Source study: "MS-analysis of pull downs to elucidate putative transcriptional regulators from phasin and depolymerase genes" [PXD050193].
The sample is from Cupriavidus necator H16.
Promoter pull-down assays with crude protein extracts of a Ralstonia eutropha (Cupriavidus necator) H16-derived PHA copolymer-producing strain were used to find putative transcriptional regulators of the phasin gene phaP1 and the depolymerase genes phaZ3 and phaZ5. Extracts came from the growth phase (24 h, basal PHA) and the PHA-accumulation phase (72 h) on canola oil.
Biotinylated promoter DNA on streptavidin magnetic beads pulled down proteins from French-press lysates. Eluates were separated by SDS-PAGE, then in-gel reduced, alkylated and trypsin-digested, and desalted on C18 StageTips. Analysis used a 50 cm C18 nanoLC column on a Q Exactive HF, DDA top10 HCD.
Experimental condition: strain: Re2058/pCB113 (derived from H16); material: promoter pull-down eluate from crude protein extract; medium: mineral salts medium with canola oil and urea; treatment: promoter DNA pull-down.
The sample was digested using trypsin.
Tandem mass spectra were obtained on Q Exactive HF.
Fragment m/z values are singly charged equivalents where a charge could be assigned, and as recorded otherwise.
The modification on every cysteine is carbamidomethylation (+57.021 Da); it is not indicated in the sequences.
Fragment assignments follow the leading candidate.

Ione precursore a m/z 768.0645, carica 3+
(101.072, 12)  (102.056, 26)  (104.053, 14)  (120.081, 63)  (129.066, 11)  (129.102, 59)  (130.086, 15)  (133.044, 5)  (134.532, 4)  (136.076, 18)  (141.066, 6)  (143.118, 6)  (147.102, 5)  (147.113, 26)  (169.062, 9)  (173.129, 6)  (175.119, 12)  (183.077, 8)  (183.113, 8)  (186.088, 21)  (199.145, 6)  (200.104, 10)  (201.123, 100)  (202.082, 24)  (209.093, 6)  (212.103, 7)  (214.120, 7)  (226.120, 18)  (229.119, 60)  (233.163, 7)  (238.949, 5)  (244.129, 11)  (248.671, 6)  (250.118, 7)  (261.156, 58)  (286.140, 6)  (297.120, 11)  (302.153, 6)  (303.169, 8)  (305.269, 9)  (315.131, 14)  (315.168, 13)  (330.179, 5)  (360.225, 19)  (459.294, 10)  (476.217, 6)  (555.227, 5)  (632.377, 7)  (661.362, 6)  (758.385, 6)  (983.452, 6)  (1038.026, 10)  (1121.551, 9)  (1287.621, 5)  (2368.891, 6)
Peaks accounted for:
147.113	y1
261.156	y2
360.225	y3
459.294	y4
229.119	b2
286.140	b3
129.102	y1-H2O
130.086	y1-NH3
244.129	y2-NH3
758.385	y13-H2O++
201.123	a2
297.120	internal-EGQ-H2O
302.153	internal-MAV
315.131	internal-EGQ
101.072	immonium Q
102.056	immonium E
104.053	immonium M
Ranking:
1. VEGQELLVMREEDIMAVVNK (confidence 90%)
Elemental formula: C98H168N26O33S2 | Calculated monoisotopic mass: 2301.1709 Da | Precursor error: +0.4 ppm | Intensity explained: 55% | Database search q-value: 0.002 | Protein match: Co-chaperonin GroES (groES, Q0KDR8) | Position in protein: 77-96 | Taxon: Cupriavidus necator | Order taken from the database: V1-E2, Q4-A16